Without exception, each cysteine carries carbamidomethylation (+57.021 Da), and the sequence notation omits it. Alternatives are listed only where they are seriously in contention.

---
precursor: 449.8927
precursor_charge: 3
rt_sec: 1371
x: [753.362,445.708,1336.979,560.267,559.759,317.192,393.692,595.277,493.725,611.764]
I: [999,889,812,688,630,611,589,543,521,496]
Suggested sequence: TKLDHGTDYAAR, probability 0.90
Mass error: -1.2 ppm; Bond coverage: 5 of 11; Source protein: Pancreatic triacylglycerol lipase (BV898_01276, A0A1W0XC26); Taxon: Hypsibius exemplaris; Neutral mass: 1346.656 Da
Peaks accounted for: y3 = 317.192; y5 = 595.277; y7 = 753.362; y8++ = 445.708; y10++ = 559.759

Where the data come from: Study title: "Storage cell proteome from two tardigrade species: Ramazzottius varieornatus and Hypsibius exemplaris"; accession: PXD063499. The study's record names Ramazzottius varieornatus and Hypsibius exemplaris. Conditions of this sample: material: storage cells; treatment: starved 48 h. Proteolysis: trypsin. Instrument and fragmentation method: Orbitrap Exploris 480, HCD.